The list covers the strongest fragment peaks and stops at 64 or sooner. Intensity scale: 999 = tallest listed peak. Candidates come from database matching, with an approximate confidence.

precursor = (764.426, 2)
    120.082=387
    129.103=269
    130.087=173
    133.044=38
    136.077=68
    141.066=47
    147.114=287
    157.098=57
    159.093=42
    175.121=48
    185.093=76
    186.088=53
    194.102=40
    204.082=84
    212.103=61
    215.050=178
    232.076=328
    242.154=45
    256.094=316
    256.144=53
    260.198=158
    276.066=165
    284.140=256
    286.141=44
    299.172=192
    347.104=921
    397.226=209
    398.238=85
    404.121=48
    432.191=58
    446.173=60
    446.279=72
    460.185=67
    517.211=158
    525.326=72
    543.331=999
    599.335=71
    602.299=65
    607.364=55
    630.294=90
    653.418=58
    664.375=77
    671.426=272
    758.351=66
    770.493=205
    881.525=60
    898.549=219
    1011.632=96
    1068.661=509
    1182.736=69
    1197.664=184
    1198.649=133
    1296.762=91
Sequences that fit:
#1 AC[Carbamidomethyl]DLGLQVKPWIK: 99%
Mods: carbamidomethylation on C2 | Elemental formula: C70H114N18O18S | Bonds covered: 11 of 12 | Neutral mass: 1526.837 Da | Order not fixed by the main ion series: A1-C2
Matched peaks:
y4: 543.331
b3: 347.104
y9: 1068.661
b2: 232.076
y1: 147.114
y5: 671.426
y1-H2O: 129.103
int PW: 284.140
y7: 898.549
int PWI: 397.226
y6: 770.493
int GLQ: 299.172
y1-NH3: 130.087
int C[Carbamidomethyl]D: 276.066
y2: 260.198
b5: 517.211
y8: 1011.632
y11: 1296.762
b6: 630.294
int GLQV: 398.238
a2: 204.082
y3: 446.279
b4: 460.185
b7: 758.351
a6: 602.299
int C[Carbamidomethyl]DLG: 446.173
y7-NH3: 881.525
a4: 432.191
int PW-CO: 256.144
int DLG: 286.141
Imm-W: 159.093
Imm-C(cam): 133.044

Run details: Taxon: Arabidopsis thaliana. The sample: strain: Col-0; genotype: wild type; material: seedlings (cotyledons); treatment: lincomycin; time: 6 days after sowing; extract: soluble protein fraction. Proteins were proteolysed with trypsin. MS/MS acquired on Q Exactive.